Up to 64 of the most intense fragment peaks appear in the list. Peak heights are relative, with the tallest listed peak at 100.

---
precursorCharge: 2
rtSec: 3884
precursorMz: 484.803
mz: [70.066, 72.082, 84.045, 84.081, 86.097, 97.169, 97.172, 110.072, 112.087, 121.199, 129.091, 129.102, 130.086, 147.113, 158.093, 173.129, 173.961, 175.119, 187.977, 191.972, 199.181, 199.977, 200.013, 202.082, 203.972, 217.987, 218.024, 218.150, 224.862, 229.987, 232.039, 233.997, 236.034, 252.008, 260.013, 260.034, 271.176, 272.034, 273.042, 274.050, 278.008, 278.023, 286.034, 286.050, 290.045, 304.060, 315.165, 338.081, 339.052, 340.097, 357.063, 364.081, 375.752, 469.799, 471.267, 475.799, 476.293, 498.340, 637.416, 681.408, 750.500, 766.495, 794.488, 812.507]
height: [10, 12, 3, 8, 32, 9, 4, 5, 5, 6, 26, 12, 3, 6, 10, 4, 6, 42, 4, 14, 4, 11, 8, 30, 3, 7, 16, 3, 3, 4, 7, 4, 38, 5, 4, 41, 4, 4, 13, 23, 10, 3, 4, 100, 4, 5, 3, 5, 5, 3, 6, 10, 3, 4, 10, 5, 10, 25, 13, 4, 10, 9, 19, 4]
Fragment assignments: 175.12: y1 +R, 498.34: y4 +PLL, 202.08: b2 +SN, 315.17: b3 +I, 471.27: b4 +R, 681.41: b6 +PL, 794.49: b7 +L, 158.09: y1-NH3, 271.18: y2-NH3, 637.42: y5-NH3, 750.50: y6-NH3, 375.75: y6-NH3²⁺, 766.50: a7, 475.80: precursor-H2O²⁺, 476.29: precursor-NH3²⁺, 70.07: immonium P, 86.10: immonium L/I, 112.09: immonium R-NH3
Best match: SNIRPLLR [highly likely, 95%]
Mods: none | Share of listed intensity explained: 34% | Bond coverage: 5 of 7 | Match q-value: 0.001

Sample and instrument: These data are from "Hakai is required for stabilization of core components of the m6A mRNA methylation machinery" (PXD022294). Sample species: Drosophila melanogaster. Sample conditions: strain: S2R+; material: cells; genotype: control knockdown (lacZ dsRNA). Protease: trypsin. Peptides were fragmented with HCD and the spectra were recorded on Q Exactive Plus.